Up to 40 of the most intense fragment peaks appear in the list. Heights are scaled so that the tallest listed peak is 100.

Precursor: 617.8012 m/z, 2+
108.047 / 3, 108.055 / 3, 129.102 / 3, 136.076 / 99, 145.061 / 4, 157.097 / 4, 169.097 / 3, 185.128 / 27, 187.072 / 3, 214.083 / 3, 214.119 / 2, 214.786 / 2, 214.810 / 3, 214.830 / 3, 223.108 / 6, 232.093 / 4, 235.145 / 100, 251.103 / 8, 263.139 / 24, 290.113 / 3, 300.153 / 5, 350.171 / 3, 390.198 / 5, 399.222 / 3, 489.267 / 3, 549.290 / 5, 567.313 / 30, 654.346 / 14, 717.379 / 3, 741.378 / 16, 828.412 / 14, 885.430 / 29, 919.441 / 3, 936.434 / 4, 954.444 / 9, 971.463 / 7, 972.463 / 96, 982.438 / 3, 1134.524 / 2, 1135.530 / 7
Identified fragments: 185.128: y1; 300.153: y2; 399.222: y3; 567.313: y5; 654.346: y6; 741.378: y7; 828.412: y8; 885.430: y9; 972.463: y10; 1135.530: y11; 263.139: b2; 350.171: b3; 235.145: a2; 145.061: int SG; 169.097: int PA; 214.083: int SGS-H2O; 223.108: int YS-CO; 232.093: int SGS; 251.103: int YS; 136.076: imm. Y
Best hit: VYSGSSSPAVDR[+10.0083] 99%
Modifications: a heavy SILAC label on R12
Formula: C45[13C]6H81N11[15N]4O20
Calculated monoisotopic mass: 1233.5865 Da
Share of listed intensity explained: 87%
Cleavages seen: 10 of 11
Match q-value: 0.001
Protein match: Retinal-specific phospholipid-transporting ATPase ABCA4 (Abca4, O35600)
Protein's organism: Mus musculus
Stretches of unproven order: P8-A9

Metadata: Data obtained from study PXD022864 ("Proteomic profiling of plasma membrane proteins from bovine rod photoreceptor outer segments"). Species in the dataset: Bos taurus and Mus musculus. Experimental condition: material: retina serial section; section number: 6. The protease here was trypsin. MS instrument: Q Exactive HF | fragmentation: HCD.